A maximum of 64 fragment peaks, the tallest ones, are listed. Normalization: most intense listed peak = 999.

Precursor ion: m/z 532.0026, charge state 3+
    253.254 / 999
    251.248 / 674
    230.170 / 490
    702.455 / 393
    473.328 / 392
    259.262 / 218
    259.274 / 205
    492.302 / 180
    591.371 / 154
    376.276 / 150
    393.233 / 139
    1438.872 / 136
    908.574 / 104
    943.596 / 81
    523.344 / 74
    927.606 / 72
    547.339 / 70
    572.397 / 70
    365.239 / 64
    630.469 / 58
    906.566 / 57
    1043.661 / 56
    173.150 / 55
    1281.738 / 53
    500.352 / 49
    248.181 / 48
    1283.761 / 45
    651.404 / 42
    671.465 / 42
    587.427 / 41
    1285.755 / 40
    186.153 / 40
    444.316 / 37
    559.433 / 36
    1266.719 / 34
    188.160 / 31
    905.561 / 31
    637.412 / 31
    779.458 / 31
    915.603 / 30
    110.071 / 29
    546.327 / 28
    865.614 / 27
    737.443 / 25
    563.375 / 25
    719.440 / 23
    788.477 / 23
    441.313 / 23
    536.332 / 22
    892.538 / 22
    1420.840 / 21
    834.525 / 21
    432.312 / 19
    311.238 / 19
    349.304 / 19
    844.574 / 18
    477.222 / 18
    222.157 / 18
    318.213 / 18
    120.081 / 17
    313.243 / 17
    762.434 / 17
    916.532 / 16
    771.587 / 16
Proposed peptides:
1) [+229.1629]-K[+229.1629]DIQQFK[+229.1629] 0.99
Mods: a TMT 6/10/11-plex tag on the N-terminus, a TMT 6/10/11-plex tag on K1 and a TMT 6/10/11-plex tag on K7
Elemental formula: C65[13C]12H127N14[15N]3O18
Calculated mass: 1592.9859 Da
Explained intensity: 24%
Cleavages seen: 6 of 6
What each peak is:
| m/z | ion |
|---|---|
| 120.081 | imm(F) |
| 230.170 | cleaved tag |
| 376.276 | y1 |
| 523.344 | y2 |
| 536.332 | b5^2+ |
| 559.433 | a1 |
| 587.427 | b1 |
| 651.404 | y3 |
| 702.455 | b2 |
| 762.434 | y4-NH3 |
| 779.458 | y4 |
| 892.538 | y5 |
| 915.603 | a4 |
| 943.596 | b4 |

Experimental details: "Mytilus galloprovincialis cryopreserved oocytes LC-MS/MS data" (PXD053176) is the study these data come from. Sample: Mytilus galloprovincialis. The sample: material: oocytes; multiplexed conditions: seawater control, DMSO 1.5 M, ethylene glycol 1.5 M, each cryoprotectant with flash freezing or monitored slow freezing; fraction: 7. The proteins had been digested by trypsin. The spectra were recorded on LTQ Orbitrap Elite.